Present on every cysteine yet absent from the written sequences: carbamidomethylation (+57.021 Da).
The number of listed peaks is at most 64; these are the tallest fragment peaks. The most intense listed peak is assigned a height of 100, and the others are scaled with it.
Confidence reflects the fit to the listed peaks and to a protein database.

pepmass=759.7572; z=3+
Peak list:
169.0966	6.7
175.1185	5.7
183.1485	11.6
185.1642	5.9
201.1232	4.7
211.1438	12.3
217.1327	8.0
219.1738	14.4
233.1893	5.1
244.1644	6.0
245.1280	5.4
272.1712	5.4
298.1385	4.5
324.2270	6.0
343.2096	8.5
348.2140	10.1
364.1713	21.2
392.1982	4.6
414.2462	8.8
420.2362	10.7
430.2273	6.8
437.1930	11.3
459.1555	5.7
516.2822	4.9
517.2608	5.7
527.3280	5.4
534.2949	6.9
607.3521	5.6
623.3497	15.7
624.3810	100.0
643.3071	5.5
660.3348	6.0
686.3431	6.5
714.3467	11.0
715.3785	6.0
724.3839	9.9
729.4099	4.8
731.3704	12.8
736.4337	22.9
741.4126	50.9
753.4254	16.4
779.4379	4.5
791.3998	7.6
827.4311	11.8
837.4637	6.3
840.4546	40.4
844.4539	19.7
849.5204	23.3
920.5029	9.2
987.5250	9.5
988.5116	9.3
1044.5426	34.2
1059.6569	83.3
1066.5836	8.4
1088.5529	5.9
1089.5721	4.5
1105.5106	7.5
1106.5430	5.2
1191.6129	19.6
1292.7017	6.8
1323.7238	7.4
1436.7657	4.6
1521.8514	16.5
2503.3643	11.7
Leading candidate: EYKLPMDDLLPLLIYVVSR (prob. 0.90)
Modified residues: none | Precursor mass error: +0.3 ppm | Explained intensity: 25% | Backbone bonds with an ion: 7 of 18 | From protein: ALS2 C-terminal-like protein (ALS2CL, Q60I27) | Protein's organism: Homo sapiens
Fragment annotation:
1059.6569 y9
849.5204 y7
736.4337 y6
623.3497 y5
920.5029 y16-NH3 2+
343.2096 y3-H2O
1105.5106 b9
534.2949 b4
324.2270 int LLP
517.2608 b4-NH3
459.1555 int PMDD
175.1185 y1
245.1280 y2-NH3
516.2822 b4-H2O

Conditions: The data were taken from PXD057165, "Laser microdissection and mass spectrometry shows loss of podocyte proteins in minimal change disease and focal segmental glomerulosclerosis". The sample was prepared from Homo sapiens. FFPE kidney sections on PEN slides, deparaffinized; glomeruli laser-microdissected; proteins extracted by heating at 98°C in Tris/zwittergent, reduced with TCEP, alkylated with iodoacetamide, digested with trypsin/LysC; label-free LC-MS/MS on Q Exactive. Conditions of this sample: material: kidney glomeruli (laser-microdissected, FFPE biopsy); clinical group: membranous nephropathy. Digestion: trypsin. Spectrometer: Q Exactive.